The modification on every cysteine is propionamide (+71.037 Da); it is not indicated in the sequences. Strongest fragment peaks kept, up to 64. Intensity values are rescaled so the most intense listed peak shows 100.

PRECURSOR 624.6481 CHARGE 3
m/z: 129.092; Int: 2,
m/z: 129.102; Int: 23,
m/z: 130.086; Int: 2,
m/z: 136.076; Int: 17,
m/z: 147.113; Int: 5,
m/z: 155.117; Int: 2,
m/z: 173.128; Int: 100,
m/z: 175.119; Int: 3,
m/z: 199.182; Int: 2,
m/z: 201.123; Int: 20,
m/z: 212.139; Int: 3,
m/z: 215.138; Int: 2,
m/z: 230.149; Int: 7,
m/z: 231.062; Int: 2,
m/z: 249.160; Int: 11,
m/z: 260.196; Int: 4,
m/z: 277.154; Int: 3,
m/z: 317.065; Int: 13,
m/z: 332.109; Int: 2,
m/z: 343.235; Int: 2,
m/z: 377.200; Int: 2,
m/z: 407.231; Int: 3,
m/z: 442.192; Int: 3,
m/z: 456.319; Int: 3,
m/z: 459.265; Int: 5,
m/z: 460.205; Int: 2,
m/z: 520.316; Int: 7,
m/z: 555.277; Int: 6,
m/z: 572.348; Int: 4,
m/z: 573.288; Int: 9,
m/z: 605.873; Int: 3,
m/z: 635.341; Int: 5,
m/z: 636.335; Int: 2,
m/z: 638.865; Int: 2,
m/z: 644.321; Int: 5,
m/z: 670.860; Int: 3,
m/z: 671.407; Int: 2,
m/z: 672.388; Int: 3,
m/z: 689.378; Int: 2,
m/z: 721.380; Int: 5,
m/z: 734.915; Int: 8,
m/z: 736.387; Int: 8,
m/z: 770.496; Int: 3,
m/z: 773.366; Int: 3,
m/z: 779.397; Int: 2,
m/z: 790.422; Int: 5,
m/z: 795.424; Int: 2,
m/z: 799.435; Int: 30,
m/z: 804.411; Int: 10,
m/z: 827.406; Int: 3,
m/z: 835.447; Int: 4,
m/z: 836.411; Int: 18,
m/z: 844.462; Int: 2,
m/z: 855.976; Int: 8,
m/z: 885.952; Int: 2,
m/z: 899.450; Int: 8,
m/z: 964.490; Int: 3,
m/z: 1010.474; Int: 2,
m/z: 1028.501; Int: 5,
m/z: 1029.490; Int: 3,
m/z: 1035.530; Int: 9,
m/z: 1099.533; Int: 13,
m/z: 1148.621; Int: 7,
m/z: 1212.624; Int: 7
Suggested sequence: TVDDTKLAEYTDLM(ox)LK
How sure: firm, 99%
Cleavages seen: 14 of 15
Residues the ladder does not order: none
Marked peaks:
| m/z | ion |
|---|---|
| 129.102 | y1-H2O+ |
| 130.086 | y1-NH3+ |
| 136.076 | imm Y |
| 147.113 | y1+ |
| 173.128 | a2+ |
| 201.123 | b2+ |
| 212.139 | int TK-H2O |
| 230.149 | int TK |
| 231.062 | int DD |
| 260.196 | y2+ |
| 332.109 | int DDT |
| 343.235 | y3-CH4SO+ |
| 407.231 | y3+ |
| 456.319 | y4-CH4SO+ |
| 460.205 | int DDTK |
| 520.316 | y4+ |
| 635.341 | y5+ |
| 638.865 | y11-CH4SO++ |
| 670.860 | y11++ |
| 672.388 | y6-CH4SO+ |
| 721.380 | y12++ |
| 736.387 | y6+ |
| 804.411 | y14-CH4SO++ |
| 827.406 | b8-NH3+ |
| 836.411 | y14++ |
| 885.952 | y15++ |
| 899.450 | y7+ |
| 1010.474 | y8-H2O+ |
| 1028.501 | y8+ |
| 1035.530 | y9-CH4SO+ |
| 1099.533 | y9+ |
| 1148.621 | y10-CH4SO+ |
| 1212.624 | y10+ |

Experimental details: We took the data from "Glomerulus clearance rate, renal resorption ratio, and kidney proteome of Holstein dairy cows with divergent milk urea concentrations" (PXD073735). The sample derives from Bos taurus. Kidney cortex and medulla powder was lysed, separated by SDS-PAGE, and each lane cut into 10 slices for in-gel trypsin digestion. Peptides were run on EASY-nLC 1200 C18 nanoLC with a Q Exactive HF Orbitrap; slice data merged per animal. Sample details: strain: German Holstein; material: kidney cortex and medulla; medium: total mixed ration, 15% crude protein. Digestion enzyme: trypsin. Analysis was carried out on Q Exactive HF.